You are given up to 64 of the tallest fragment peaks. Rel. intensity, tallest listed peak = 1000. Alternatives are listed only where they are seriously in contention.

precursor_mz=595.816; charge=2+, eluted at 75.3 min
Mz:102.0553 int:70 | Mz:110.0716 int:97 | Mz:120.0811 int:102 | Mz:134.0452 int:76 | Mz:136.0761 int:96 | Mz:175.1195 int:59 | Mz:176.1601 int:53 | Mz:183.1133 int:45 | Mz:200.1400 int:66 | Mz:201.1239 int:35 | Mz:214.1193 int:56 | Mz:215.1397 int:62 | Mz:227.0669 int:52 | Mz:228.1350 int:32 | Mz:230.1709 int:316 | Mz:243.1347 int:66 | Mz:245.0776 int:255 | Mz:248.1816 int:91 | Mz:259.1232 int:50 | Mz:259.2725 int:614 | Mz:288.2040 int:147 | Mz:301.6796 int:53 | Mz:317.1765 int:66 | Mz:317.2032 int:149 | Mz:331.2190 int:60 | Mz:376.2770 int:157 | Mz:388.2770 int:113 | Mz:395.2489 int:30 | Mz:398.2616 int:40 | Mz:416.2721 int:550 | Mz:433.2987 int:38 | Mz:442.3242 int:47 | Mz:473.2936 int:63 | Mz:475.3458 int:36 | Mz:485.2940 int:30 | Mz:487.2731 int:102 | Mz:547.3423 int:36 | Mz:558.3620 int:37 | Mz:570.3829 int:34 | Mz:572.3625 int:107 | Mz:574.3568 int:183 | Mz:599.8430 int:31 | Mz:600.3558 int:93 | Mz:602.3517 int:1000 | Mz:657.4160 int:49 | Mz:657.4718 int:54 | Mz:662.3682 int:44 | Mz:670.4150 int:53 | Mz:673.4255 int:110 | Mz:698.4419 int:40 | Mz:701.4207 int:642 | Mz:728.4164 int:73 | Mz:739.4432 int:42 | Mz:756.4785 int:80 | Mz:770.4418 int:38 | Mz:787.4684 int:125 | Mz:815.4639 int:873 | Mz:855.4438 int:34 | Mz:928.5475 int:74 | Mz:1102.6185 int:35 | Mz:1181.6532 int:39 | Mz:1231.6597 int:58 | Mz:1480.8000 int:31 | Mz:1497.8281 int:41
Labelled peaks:
102.0553  immonium E
134.0452  y(1)
200.1400  NL-CO internal
214.1193  VN internal
215.1397  LE-CO internal
228.1350  NL internal
230.1709  intact tag
243.1347  LE internal
245.0776  y(2)-H2O
317.2032  b(1)
388.2770  a(2)
398.2616  b(2)-H2O
416.2721  b(2)
574.3568  a(3)
602.3517  b(3)
673.4255  a(4)
701.4207  b(4)
787.4684  a(5)
815.4639  b(5)
928.5475  b(6)
Candidate: [TMT6plex]-SVWVNLED
Estimated confidence: very high, 99%
Runners-up: n/a
Modified residues: a TMT 6/10/11-plex tag on the N-terminus
Molecular formula: C51[13C]4H84N11[15N]O17
Theoretical neutral mass: 1189.6182 Da
Intensity explained: 61%
Backbone bonds with an ion: 7 of 7
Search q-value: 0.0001
Protein: Putative aldehyde dehydrogenase DhaS (dhaS, O34660)
Protein positions: 488-495
Organism: Bacillus subtilis
Neutral mass: 1189.617 Da

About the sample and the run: The origin of the sample is Bacillus subtilis PY79. Experimental condition: strain: PY79; material: mature spores; extract: high pH reversed-phase peptide fraction; fraction: 3. The proteins were cleaved with trypsin. Mass spectrometer: Orbitrap Fusion.